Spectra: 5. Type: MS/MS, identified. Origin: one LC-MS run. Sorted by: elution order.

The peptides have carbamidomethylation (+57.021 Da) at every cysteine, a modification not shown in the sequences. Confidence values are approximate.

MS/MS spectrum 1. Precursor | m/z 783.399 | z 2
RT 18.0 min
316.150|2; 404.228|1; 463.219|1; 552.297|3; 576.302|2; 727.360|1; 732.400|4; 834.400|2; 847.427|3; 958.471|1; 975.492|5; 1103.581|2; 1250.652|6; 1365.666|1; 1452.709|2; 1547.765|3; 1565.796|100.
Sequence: ISDFKQDGVTAQTR [0.99]
Identified fragments: {"404.228": "y3", "732.400": "y7", "847.427": "y8", "975.492": "y9", "1103.581": "y10", "552.297": "y10 2+", "1250.652": "y11", "1365.666": "y12", "1452.709": "y13", "316.150": "b3", "463.219": "b4", "834.400": "b7", "1565.796": "p"}

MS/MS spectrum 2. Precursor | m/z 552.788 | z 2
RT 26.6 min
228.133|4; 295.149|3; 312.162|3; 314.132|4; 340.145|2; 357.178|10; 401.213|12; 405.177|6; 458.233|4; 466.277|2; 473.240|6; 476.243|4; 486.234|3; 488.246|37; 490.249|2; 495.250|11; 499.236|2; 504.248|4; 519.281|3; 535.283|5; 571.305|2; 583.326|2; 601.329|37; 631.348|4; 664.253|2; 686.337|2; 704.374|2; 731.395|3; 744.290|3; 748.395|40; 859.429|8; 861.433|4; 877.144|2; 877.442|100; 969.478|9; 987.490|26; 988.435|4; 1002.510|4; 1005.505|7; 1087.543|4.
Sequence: VQEFLSPER [0.99]
Identified fragments: {"401.213": "y3", "488.246": "y4", "601.329": "y5", "748.395": "y6", "877.442": "y7", "1005.505": "y8", "228.133": "b2", "357.178": "b3", "504.248": "b4", "704.374": "b6", "583.326": "y5-H2O", "859.429": "y7-H2O", "987.490": "y8-H2O", "340.145": "b3-NH3", "486.234": "b4-H2O", "314.132": "SPE internal", "405.177": "QEF internal"}

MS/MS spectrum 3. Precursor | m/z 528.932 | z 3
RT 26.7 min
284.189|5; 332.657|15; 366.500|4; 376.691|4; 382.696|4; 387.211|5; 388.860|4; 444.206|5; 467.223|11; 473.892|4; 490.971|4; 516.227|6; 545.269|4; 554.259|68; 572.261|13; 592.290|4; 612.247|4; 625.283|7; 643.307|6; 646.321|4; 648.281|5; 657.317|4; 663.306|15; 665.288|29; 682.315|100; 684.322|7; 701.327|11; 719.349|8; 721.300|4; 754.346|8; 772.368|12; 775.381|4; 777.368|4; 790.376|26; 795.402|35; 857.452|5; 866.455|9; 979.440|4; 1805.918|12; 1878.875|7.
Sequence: EKQDAFAIQSYER [0.90]
Identified fragments: {"467.223": "y3", "554.259": "y4", "682.315": "y5", "795.402": "y6", "572.261": "b5", "719.349": "b6", "790.376": "b7", "665.288": "y5-NH3", "332.657": "y5-H2O 2+", "701.327": "b6-H2O", "772.368": "b7-H2O"}

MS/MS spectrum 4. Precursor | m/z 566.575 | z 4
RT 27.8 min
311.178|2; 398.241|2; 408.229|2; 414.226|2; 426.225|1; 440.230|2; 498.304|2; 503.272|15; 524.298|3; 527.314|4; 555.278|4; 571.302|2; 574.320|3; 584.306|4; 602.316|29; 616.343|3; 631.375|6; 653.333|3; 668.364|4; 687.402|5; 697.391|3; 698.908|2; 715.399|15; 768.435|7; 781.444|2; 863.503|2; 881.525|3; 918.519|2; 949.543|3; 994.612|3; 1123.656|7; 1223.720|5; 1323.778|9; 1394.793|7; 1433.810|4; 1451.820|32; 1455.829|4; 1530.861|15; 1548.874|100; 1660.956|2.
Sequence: STKGEVLPGATVEIIHKPTGTK [0.90]
Identified fragments: {"631.375": "y6", "768.435": "y7", "881.525": "y8", "994.612": "y9", "1123.656": "y10", "1323.778": "y12", "1394.793": "y13", "1451.820": "y14", "1548.874": "y15", "602.316": "b6", "715.399": "b7", "863.503": "y8-H2O", "1433.810": "y14-H2O", "1530.861": "y15-H2O", "584.306": "b6-H2O", "697.391": "b7-H2O", "574.320": "a6", "687.402": "a7", "555.278": "PGATVE internal"}

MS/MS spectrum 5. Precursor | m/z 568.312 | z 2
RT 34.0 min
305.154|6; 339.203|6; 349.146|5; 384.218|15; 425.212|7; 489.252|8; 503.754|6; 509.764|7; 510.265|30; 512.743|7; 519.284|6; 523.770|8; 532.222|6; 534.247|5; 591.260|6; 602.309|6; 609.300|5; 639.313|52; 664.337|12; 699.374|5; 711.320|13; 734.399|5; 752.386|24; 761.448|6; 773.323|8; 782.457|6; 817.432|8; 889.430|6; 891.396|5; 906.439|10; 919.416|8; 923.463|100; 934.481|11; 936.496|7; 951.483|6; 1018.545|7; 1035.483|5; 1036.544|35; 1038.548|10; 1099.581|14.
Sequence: VLGNLETSFR [0.99]
Identified fragments: {"510.265": "y4", "639.313": "y5", "752.386": "y6", "923.463": "y8", "1036.544": "y9", "384.218": "b4", "425.212": "y7-NH3 2+", "906.439": "y8-NH3", "1018.545": "y9-H2O", "509.764": "y9-H2O 2+"}

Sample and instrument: Source organism: Flavobacterium johnsoniae. Proteins were proteolysed with trypsin. Spectra from timsTOF Pro.